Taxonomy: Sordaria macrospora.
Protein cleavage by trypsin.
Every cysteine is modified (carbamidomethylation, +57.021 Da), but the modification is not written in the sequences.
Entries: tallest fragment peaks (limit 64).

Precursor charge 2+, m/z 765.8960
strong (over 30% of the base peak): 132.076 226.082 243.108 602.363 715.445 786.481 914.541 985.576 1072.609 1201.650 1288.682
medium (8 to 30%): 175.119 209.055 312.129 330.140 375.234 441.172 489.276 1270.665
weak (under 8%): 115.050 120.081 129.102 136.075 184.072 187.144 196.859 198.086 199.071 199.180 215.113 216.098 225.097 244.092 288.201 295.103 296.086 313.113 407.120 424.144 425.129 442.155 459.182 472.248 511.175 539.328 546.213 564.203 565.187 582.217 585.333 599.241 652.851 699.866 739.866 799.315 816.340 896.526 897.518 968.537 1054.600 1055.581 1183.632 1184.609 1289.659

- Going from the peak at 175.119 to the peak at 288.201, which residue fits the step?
  The gap amounts to 113.082; the matching residue is leucine or isoleucine (L/I) at residue mass 113.084.

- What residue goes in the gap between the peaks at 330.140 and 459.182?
  gap=129.042; residue=glutamate (E); residue mass=129.043

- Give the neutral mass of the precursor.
  In daltons, 1529.777, from (m/z − 1.00728) × 2.

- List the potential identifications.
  {"NQSESAQALLNSLR": "almost certain, 99%"}

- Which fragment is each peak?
  1288.68 → y12
1072.61 → y10
786.48 → y7
243.11 → b2
914.54 → y8
1201.65 → y11
985.58 → y9
602.36 → y5
226.08 → b2-NH3
715.45 → y6
489.28 → y4
1270.67 → y12-H2O
175.12 → y1
330.14 → b3
312.13 → b3-H2O
375.23 → y3
441.17 → b4-H2O
897.52 → y8-NH3
1183.63 → y11-H2O
1055.58 → y10-NH3
313.11 → b3-NH3
472.25 → y4-NH3
198.09 → internal-QS-H2O
288.20 → y2
585.33 → y5-NH3
215.11 → a2
225.10 → b2-H2O
816.34 → b8
799.32 → b8-NH3
599.24 → b6-H2O
216.10 → internal-QS
459.18 → b4
699.87 → y13-H2O++
896.53 → y8-H2O
546.21 → b5
442.16 → b4-NH3
1054.60 → y10-H2O

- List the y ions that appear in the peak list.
  y1, y2, y3, y4, y5, y6, y7, y8, y9, y10, y11 and y12.

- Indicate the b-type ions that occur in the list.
  b2, b3, b4, b5 and b8.